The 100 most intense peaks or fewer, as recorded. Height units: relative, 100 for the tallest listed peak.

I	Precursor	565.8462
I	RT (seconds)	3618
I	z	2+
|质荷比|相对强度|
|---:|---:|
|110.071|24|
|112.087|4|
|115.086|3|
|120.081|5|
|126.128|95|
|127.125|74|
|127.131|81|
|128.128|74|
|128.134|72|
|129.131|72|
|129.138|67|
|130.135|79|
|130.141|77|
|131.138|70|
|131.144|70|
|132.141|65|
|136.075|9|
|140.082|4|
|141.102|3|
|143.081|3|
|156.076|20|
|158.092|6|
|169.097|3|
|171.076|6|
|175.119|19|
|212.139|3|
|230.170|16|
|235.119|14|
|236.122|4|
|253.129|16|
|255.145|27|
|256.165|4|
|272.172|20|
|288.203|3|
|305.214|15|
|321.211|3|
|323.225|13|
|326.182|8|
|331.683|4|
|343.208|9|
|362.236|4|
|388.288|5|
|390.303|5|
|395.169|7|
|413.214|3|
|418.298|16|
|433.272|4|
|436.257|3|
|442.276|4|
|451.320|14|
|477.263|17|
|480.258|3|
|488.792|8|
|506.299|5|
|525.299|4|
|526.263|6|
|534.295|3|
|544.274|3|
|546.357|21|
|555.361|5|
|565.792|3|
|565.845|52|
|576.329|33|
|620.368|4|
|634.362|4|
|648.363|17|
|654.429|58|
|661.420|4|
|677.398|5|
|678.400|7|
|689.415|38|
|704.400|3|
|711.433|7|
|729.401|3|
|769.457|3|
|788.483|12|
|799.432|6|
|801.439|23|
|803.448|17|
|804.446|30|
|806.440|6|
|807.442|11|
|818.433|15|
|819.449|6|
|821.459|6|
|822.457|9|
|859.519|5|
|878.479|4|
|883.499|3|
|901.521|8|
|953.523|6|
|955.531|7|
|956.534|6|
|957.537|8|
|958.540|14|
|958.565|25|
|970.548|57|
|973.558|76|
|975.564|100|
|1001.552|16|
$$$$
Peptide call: [TMTpro]-GDVLVAPR (prob. 99%)
Chemical formula: C44[13C]7H88N12[15N]2O14; Intensity explained: 61%; Cleavages seen: 7 of 7; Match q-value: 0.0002; Precursor neutral mass: 1129.678 Da; Residues the ladder does not order: none
Fragment annotation: tag reporter = 126.13 | tag reporter = 127.13 | tag reporter = 130.14 | tag reporter = 130.14 | tag reporter = 128.13 | tag reporter = 127.13 | tag reporter = 129.13 | tag reporter = 128.13 | tag reporter = 131.14 | tag reporter = 131.14 | tag reporter = 129.14 | tag reporter = 132.14 | y(6) = 654.43 | prec++ = 565.85 | b(4) = 689.42 | b(3) = 576.33 | y(2)-NH3 = 255.15 | y(2) = 272.17 | y(1) = 175.12 | b(2) = 477.26 | intact tag = 305.21 | b(5) = 788.48 | y(3) = 343.21 | y(3)-NH3 = 326.18 | y(1)-NH3 = 158.09 | b(6) = 859.52 | y(5) = 555.36 | y(4) = 442.28 | a(4) = 661.42 | b(1) = 362.24 | Imm-R-NH3 = 112.09 | y(7) = 769.46

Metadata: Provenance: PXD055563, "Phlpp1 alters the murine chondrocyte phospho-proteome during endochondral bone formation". Organism(s): Mus musculus. Enzyme: trypsin. These spectra were measured on Orbitrap Fusion Lumos.